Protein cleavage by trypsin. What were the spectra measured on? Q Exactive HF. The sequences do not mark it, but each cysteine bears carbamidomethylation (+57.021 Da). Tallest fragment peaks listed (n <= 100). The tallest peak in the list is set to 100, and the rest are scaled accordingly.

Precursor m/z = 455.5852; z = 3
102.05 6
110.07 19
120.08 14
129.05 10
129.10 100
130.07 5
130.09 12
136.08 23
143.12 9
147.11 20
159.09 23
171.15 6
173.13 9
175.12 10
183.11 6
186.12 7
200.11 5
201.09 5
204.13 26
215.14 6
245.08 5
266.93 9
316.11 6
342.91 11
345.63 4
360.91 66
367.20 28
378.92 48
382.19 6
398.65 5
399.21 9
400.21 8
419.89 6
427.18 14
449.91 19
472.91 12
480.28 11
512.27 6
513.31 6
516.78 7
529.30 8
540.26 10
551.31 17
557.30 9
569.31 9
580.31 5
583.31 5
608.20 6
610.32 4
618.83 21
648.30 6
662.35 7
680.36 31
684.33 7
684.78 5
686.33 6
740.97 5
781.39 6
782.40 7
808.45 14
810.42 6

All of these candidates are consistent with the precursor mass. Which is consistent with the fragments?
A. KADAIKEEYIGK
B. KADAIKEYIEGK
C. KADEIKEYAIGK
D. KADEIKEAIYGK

D: KADEIKEAIYGK. Per candidate, the matched b and y ions number 5 for A, 5 for B, 8 for C and 10 for D.

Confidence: 0.99
Peak identities: 147.11: y1, 204.13: y2, 367.20: y3, 480.28: y4, 551.31: y5, 680.36: y6, 808.45: y7, 583.31: y10++, 618.83: y11++, 557.30: b5, 129.10: y1-H2O, 130.09: y1-NH3, 186.12: y2-H2O, 662.35: y6-H2O, 516.78: y9-H2O++, 610.32: y11-NH3++, 183.11: b2-NH3, 427.18: b4-NH3, 540.26: b5-NH3, 449.91: p-NH3+++, 316.11: int. ADE, 102.05: E immonium, 136.08: Y immonium